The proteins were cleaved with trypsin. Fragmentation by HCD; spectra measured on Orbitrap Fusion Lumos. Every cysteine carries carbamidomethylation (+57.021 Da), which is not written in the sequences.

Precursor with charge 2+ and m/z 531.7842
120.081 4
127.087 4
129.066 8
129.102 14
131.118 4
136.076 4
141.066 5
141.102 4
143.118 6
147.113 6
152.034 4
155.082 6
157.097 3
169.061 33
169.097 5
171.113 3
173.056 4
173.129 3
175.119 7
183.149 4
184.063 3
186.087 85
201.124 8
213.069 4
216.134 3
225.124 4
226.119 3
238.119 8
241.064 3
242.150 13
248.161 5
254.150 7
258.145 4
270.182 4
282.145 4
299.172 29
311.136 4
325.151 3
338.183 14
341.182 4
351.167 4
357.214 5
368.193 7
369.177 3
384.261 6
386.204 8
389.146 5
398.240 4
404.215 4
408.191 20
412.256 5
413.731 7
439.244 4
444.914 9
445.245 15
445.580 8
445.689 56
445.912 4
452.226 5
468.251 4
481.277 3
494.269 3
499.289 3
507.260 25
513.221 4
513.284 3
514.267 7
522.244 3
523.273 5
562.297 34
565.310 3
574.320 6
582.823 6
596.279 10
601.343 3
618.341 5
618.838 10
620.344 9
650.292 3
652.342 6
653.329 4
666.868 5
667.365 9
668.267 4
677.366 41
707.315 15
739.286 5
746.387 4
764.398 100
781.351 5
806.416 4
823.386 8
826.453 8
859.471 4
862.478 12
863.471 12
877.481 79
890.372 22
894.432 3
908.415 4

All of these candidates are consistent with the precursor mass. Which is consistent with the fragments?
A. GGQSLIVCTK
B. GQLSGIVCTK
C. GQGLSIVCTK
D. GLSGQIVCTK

(B)

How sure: very strong
Ion assignments: 129.102 = y1-H2O, 143.118 = internal-GI-CO, 147.113 = y1, 169.061 = b2-NH3, 171.113 = internal-GI, 173.129 = internal-LS-CO, 186.087 = b2, 201.124 = internal-LS, 242.150 = internal-QL, 248.161 = y2, 258.145 = internal-LSG, 270.182 = internal-GIV, 282.145 = b3-NH3, 299.172 = b3, 357.214 = internal-SGIV, 368.193 = b4-H2O, 369.177 = b4-NH3, 386.204 = b4, 408.191 = y3, 439.244 = y8^2+, 494.269 = y9-H2O^2+, 507.260 = y4, 523.273 = precursor-NH3^2+, 620.344 = y5, 677.366 = y6, 746.387 = y7-H2O, 764.398 = y7, 859.471 = y8-H2O, 877.481 = y8